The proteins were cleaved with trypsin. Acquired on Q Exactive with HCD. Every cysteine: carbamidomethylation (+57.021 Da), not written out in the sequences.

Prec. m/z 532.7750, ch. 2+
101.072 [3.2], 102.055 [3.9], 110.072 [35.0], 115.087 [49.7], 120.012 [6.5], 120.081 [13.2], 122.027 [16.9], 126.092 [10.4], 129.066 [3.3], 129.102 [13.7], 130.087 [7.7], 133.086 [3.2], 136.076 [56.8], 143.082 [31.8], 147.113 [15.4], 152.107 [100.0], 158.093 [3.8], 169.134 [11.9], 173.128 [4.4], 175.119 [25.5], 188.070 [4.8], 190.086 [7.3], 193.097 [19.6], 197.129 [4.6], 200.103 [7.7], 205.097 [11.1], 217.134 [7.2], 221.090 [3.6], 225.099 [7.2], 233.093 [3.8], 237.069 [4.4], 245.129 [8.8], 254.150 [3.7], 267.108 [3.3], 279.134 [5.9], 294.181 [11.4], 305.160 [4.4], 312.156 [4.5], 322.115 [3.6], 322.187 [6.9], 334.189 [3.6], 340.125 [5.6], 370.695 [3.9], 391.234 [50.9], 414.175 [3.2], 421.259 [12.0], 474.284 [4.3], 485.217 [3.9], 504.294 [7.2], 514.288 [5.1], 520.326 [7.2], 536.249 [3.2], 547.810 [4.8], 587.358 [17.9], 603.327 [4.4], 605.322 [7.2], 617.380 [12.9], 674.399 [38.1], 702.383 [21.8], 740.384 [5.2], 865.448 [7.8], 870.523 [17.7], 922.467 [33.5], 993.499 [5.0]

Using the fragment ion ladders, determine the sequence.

The precursor appears at m/z 532.7750 with charge 2+; its neutral mass is 1063.535 Da.

In the y series, reading runs from the C-terminus and begins at water plus a proton (19.018):
y1 147.113: +128.095 = K
y2 294.181: +147.068 = F
y3 391.234: +97.053 = P
y? 587.358: +196.124 = a gap that fits P + V (order open)
y? 702.383: +115.025 = D
y? 865.448: +163.065 = Y
y? 922.467: +57.019 = G
y? 993.499: +71.032 = A
Between the last y ion and the whole peptide (MH+): 71.04 = A

Series: b; read from: N-terminus; start: a proton (1.007):
b2 143.082: +142.075 = perhaps A + A
b3 200.103: +57.021 = G

Combined: AAGYD(196.124 Da)PFK. These steps give only the mass of each gap.

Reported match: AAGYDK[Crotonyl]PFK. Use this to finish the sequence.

196.124 Da is K[Crotonyl], whose residues add up to 196.121.
The whole peptide comes to 1063.534 Da, against 1063.535 measured.

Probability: 99%
Fragment assignments:
* 115.087 = a2
* 120.081 = Imm-F
* 129.102 = y1-H2O
* 130.087 = y1-NH3
* 136.076 = Imm-Y
* 143.082 = b2
* 147.113 = y1
* 200.103 = b3
* 294.181 = y2
* 391.234 = y3
* 587.358 = y4
* 702.383 = y5
* 865.448 = y6
* 922.467 = y7
* 993.499 = y8